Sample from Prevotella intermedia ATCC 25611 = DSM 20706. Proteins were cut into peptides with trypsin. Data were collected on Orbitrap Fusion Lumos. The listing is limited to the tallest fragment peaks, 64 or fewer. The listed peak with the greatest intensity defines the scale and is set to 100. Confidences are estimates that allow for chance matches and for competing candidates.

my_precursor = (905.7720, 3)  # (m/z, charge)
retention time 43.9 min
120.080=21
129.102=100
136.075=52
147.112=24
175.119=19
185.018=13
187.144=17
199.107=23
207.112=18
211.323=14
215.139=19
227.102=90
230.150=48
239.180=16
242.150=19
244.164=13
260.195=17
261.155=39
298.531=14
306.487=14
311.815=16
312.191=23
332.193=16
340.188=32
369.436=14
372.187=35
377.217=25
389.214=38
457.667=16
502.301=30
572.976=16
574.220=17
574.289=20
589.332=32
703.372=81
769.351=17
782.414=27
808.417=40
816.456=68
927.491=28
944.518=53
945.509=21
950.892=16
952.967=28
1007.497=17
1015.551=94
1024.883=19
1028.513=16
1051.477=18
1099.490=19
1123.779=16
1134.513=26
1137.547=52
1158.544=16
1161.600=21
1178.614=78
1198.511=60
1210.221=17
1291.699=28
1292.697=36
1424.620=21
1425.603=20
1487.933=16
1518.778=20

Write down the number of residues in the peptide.
The peptide is 23 residues long.

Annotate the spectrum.
147.112 y(1)+ +K, 261.155 y(2)+ +N, 389.214 y(3)+ +Q, 502.301 y(4)+ +I, 589.332 y(5)+ +S, 703.372 y(6)+ +N, 816.456 y(7)+ +L, 944.518 y(8)+ +Q, 1015.551 y(9)+ +A, 1178.614 y(10)+ +Y, 1291.699 y(11)+ +I, 230.150 b(2)+ +TK, 377.217 b(3)+ +F, 1051.477 b(9)+, 1198.511 b(10)+ +M[Oxidation], 769.351 b(13)++ +PEI, 129.102 y(1)-H2O+, 372.187 y(3)-NH3+, 927.491 y(8)-NH3+, 1134.513 b(10)-CH4SO+, 199.107 internal PE-CO, 227.102 internal PE, 242.150 internal QL, 340.188 internal PEI, 574.220 internal PSMEE, 574.289 internal PEIYA, 120.080 imm. F, 136.075 imm. Y, 1292.697 y(11)+ 13C

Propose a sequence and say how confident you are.
TKFPSMEETM[Oxidation]PEIYAQLNSIQNK (confidence 95%)

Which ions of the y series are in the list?
y1, y2, y3, y4, y5, y6, y7, y8, y9, y10 and y11.

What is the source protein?
Pyruvate, phosphate dikinase (CTI16_04535, A0AAJ3RKD1), residues 323 to 345.